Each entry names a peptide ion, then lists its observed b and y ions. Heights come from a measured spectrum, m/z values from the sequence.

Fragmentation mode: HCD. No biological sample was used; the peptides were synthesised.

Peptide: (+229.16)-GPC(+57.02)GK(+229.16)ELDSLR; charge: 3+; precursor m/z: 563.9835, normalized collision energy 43
1. 375.235 <100> <y3>
2. 175.119 <75> <y1>
3. 658.358 <71> <b8^2>
4. 544.302 <32> <b6^2>
5. 287.192 <22> <b1>
6. 702.379 <20> <y10^2>
7. 479.781 <17> <b5^2>
8. 701.874 <13> <b9^2>
9. 603.346 <12> <y5>
10. 600.844 <10> <b7^2>
11. 288.203 <9> <y2>
12. 490.262 <7> <y4>
13. 573.838 <5> <y8^2>
14. 732.389 <5> <y6>
15. 653.853 <4> <y9^2>
16. 384.244 <2> <b2>

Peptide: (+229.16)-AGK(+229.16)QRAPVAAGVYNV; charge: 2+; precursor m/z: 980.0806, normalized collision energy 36
1. 733.454 <100> <b11^2>
2. 782.988 <81> <b12^2>
3. 921.541 <63> <b14^2>
4. 864.520 <53> <b13^2>
5. 669.424 <26> <b9^2>
6. 704.943 <25> <b10^2>
7. 633.906 <22> <b8^2>
8. 232.129 <14> <y2>
9. 301.207 <12> <b1>
10. 395.193 <9> <y3>
11. 715.487 <6> <b3>
12. 999.646 <6> <b5>
13. 843.545 <5> <b4>
14. 1070.683 <5> <b6>
15. 1408.879 <5> <b10>
16. 1465.900 <5> <b11>
17. 1564.969 <5> <b12>
18. 829.981 <4> <y14^2>
19. 1116.616 <4> <y11>
20. 1266.805 <4> <b8>
21. 1337.842 <4> <b9>
22. 1658.954 <4> <y14>
23. 358.229 <3> <b2>
24. 584.372 <3> <b7^2>
25. 1244.675 <3> <y12>
26. 693.357 <2> <y7>
27. 889.478 <2> <y9>

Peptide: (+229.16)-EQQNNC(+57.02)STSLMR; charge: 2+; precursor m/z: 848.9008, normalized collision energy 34
1. 359.213 <100> <b1>
2. 175.119 <83> <y1>
3. 487.271 <33> <b2>
4. 615.330 <33> <b3>
5. 729.373 <33> <b4>
6. 1338.589 <33> <y11>
7. 1522.683 <33> <b11>
8. 506.276 <17> <y4>
9. 694.355 <17> <y6>
10. 843.416 <17> <b5>
11. 1082.472 <17> <y9>
12. 1090.479 <17> <b7>
13. 1278.558 <17> <b9>

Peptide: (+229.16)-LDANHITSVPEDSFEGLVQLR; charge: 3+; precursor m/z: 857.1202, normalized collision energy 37
1. 390.714 <100> <b5^2>
2. 643.361 <81> <b4>
3. 1389.701 <65> <y12>
4. 780.420 <35> <b5>
5. 447.256 <27> <b6^2>
6. 1048.579 <23> <y9>
7. 497.780 <20> <b7^2>
8. 685.436 <20> <y6>
9. 541.296 <13> <b8^2>
10. 1163.605 <13> <y10>
11. 458.281 <11> <b2>
12. 175.119 <9> <y1>
13. 814.478 <9> <y7>
14. 529.318 <6> <b3>
15. 961.547 <6> <y8>
16. 1292.648 <6> <y11>
17. 1676.849 <6> <y15>
18. 343.254 <5> <b1>
19. 893.504 <5> <b6>
20. 1575.801 <5> <y14>
21. 416.262 <4> <y3>
22. 515.330 <4> <y4>
23. 288.203 <3> <y2>
24. 695.354 <3> <y12^2>
25. 994.552 <2> <b7>
26. 1081.584 <2> <b8>
27. 1180.652 <2> <b9>
28. 1488.769 <2> <y13>
29. 590.830 <1> <b9^2>

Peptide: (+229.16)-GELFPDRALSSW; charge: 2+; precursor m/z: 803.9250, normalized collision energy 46
1. 529.318 <100> <b3>
2. 416.234 <98> <b2>
3. 676.387 <98> <b4>
4. 719.383 <33> <y6>
5. 888.466 <24> <b6>
6. 287.192 <22> <b1>
7. 205.097 <20> <y1>
8. 931.463 <13> <y8>
9. 292.129 <10> <y2>
10. 1191.616 <8> <y10>
11. 522.787 <7> <b7^2>
12. 1078.532 <5> <y9>
13. 658.364 <4> <b10^2>
14. 834.410 <2> <y7>
15. 379.161 <1> <y3>
16. 701.880 <1> <b11^2>
17. 1044.568 <1> <b7>